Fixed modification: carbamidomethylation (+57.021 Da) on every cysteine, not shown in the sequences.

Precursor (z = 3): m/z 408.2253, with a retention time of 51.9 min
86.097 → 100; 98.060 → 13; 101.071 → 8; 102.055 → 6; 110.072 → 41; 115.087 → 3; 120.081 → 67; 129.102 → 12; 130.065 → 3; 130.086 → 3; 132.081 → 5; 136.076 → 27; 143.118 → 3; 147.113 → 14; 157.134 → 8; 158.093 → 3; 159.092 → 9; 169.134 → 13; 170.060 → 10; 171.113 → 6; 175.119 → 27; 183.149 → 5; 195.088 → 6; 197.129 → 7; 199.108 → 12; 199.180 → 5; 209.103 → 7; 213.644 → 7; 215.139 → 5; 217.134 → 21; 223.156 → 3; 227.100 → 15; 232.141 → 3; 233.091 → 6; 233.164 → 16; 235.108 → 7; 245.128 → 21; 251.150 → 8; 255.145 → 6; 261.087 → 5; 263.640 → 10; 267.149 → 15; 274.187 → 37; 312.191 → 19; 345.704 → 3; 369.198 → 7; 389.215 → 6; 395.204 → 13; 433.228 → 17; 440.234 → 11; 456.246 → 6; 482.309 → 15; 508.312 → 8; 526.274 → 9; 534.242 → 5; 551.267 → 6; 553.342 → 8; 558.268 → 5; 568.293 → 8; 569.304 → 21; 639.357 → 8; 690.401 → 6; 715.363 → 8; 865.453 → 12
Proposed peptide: PFIPEIHDVR (99%)
PTMs: none | Theoretical neutral mass: 1221.6506 Da | Precursor error: +2.8 ppm | Bonds covered: 7 of 9 | Protein match: Histidine ammonia-lyase (hutH, Q1D6R1) | Neutral mass: 1221.654 Da | Residues whose order the peaks leave open: P1-F2, P4-E5
Assignments: immonium L/I = 86.097, immonium E = 102.055, immonium H = 110.072, immonium F = 120.081, y1-NH3 = 158.093, y1 = 175.119, a2 = 217.134, internal-IH-CO = 223.156, b2 = 245.128, internal-IH = 251.150, y4²⁺ = 263.640, y2 = 274.187, y3 = 389.215, y7²⁺ = 433.228, y4 = 526.274, y5 = 639.357, y7 = 865.453

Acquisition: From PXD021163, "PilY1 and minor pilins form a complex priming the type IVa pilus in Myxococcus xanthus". The origin of the sample is Myxococcus xanthus DK 1622. The peptides result from digestion with trypsin. Tandem mass spectra were obtained on Q Exactive.